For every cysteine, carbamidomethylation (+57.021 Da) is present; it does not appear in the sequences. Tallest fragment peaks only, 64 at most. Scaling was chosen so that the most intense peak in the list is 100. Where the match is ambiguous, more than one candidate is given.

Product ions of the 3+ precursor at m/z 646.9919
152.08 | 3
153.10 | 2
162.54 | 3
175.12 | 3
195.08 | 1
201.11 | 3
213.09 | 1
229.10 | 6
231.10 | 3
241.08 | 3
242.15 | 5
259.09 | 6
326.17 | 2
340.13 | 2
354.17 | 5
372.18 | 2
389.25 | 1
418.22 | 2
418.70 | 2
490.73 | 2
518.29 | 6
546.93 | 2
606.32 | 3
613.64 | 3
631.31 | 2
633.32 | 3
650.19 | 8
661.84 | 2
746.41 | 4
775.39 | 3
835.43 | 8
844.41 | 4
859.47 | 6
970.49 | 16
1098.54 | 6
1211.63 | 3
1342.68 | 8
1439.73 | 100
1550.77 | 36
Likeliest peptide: EEIQPMLQAH(ox)LDELTR
Assignment confidence: 95%
PTMs: oxidation on H10
Error: +1.1 ppm
Share of listed intensity explained: 81%
Bond coverage: 12 of 15
Order taken from the database: A9-H10, L14-T15
What each peak is: [(175.12, "y1"), (201.11, "internal PM-CO"), (229.10, "internal PM"), (231.10, "a2"), (241.08, "b2-H2O"), (242.15, "internal IQ"), (259.09, "b2"), (354.17, "b3-H2O"), (372.18, "b3"), (389.25, "y3"), (518.29, "y4"), (606.32, "y10 2+"), (633.32, "y5"), (746.41, "y6"), (775.39, "y13-H2O 2+"), (970.49, "y8"), (1098.54, "y9"), (1211.63, "y10"), (1342.68, "y11"), (1439.73, "y12"), (1550.77, "y13-NH3")]

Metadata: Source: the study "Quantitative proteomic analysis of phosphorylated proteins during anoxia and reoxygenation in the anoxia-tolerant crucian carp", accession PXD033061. Organism of origin: Carassius carassius. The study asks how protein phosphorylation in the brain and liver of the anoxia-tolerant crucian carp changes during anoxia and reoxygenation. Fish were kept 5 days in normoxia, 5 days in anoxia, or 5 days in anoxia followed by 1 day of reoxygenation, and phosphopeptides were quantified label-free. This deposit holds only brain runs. Conditions of this sample: material: brain; extract: phosphopeptides (TiO2 enrichment). Digestion: trypsin. Instrument | Q Exactive.